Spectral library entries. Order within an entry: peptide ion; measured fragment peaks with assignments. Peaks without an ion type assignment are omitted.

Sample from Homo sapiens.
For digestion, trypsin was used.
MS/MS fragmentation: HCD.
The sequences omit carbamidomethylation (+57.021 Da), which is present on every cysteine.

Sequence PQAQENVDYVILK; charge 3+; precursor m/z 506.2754
129.104 56 y1-H2O
130.087 13 y1-NH3
136.077 42 immonium Y
147.114 27 y1
185.166 41 int. VI-CO
213.162 22 int. VI
226.120 32 b2
251.105 8 int. DY-CO
260.199 24 y2
279.100 7 int. DY
297.158 27 b3
373.284 27 y3
376.227 6 int. YVI
378.168 18 int. VDY
408.193 6 b4-NH3
425.218 47 b4
472.355 31 y4
537.238 5 b5-NH3
554.260 19 b5
635.419 54 y5
651.285 30 b6-NH3
668.305 45 b6
750.446 100 y6
849.520 17 y7
865.368 6 b8-NH3
1028.447 5 b9-NH3
Certainty: 99%

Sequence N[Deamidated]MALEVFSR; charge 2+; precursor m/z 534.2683
120.082 4 immonium F
157.135 12 int. AL-CO
158.094 2 y1-NH3
175.091 1 int. MA-CO
175.120 12 y1
185.130 10 int. AL
201.125 2 int. EV-CO
203.086 1 int. MA
215.141 2 int. LE-CO
219.082 58 a2
229.066 4 b2-H2O
229.120 2 int. EV
243.137 6 int. LE
245.126 5 y2-NH3
247.077 83 b2
262.153 8 y2
290.119 3 a3
314.174 5 int. ALE
318.114 44 b3
392.196 5 y3-NH3
403.205 5 a4
409.222 22 y3
413.245 1 int. ALEV
431.198 2 b4
508.293 50 y4
619.323 10 y5-H2O
637.335 99 y5
732.407 2 y6-H2O
750.420 70 y6
803.450 2 y7-H2O
804.435 1 y7-NH3
821.458 100 y7
952.508 1 y8
Certainty: 99%

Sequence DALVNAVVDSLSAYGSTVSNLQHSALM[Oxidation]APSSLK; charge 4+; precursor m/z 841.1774
101.071 10 immonium Q
129.102 26 y1-H2O
130.086 13 y1-NH3
136.076 94 immonium Y
147.113 30 y1
159.076 21 a2
169.097 11 int. AP
171.113 12 int. AV
173.128 19 int. SL-CO
185.164 12 int. LV-CO
186.087 18 int. NA
187.071 53 b2
201.123 20 int. SL
213.160 10 int. LV
228.134 10 int. NL
242.149 15 int. LQ
260.196 12 y2
272.161 12 a3
285.155 38 int. VNA
300.155 100 b3
384.224 14 int. VNAV
399.223 30 b4
531.313 30 y5
567.274 12 b6-NH3
584.303 31 b6
602.354 14 y6
666.347 12 b7-NH3
683.373 25 b7
749.386 12 y7
782.442 10 b8
800.409 29 y15++
849.945 15 y16++
850.446 22 y16++ isotope
900.469 15 y17++
940.499 14 y19-CH4SO++
943.982 19 y18++
963.487 10 y19-H2O++
972.495 59 y19++
984.504 10 b10
1020.531 14 y10
1054.030 31 y20++
1054.530 45 y20++ isotope
1089.542 18 y21++
1133.063 23 y22++
1157.602 11 y11
Certainty: 99%